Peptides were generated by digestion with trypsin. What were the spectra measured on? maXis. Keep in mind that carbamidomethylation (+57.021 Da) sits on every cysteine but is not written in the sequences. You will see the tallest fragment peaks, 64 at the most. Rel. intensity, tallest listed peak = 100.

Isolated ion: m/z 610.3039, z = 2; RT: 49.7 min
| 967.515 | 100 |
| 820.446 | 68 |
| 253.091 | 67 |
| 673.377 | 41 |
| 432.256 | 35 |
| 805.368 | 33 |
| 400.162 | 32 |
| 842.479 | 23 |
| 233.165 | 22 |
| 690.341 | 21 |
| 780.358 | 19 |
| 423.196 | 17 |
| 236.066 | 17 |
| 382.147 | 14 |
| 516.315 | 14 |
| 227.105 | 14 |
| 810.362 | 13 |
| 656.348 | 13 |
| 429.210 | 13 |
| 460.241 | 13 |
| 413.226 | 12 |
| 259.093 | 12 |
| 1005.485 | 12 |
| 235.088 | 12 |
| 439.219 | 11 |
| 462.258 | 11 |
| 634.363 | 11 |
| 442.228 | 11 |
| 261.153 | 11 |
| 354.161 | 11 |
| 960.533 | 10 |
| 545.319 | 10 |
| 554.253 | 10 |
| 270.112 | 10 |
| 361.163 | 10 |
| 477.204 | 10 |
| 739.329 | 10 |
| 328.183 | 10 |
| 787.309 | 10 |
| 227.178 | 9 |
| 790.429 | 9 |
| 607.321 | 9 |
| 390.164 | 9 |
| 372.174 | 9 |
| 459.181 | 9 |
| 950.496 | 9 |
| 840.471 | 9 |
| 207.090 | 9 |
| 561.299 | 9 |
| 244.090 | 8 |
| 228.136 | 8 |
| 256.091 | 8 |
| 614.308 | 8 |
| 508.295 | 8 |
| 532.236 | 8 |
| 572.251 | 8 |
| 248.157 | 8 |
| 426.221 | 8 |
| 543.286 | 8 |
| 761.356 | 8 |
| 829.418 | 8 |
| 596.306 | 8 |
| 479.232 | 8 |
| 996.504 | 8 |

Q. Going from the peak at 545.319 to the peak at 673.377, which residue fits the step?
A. Peak-to-peak difference 128.058; matches glutamine (Q), residue mass 128.059.

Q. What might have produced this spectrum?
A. DHFFQLAWR, 99%

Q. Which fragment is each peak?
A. 253.091 -> b2, 382.147 -> b3-H2O, 400.162 -> b3, 545.319 -> y4, 656.348 -> y5-NH3, 673.377 -> y5, 820.446 -> y6, 950.496 -> y7-NH3, 967.515 -> y7

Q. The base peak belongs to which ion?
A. m/z 967.515, ion y7, the last 7 residues (FFQLAWR), charge 1+.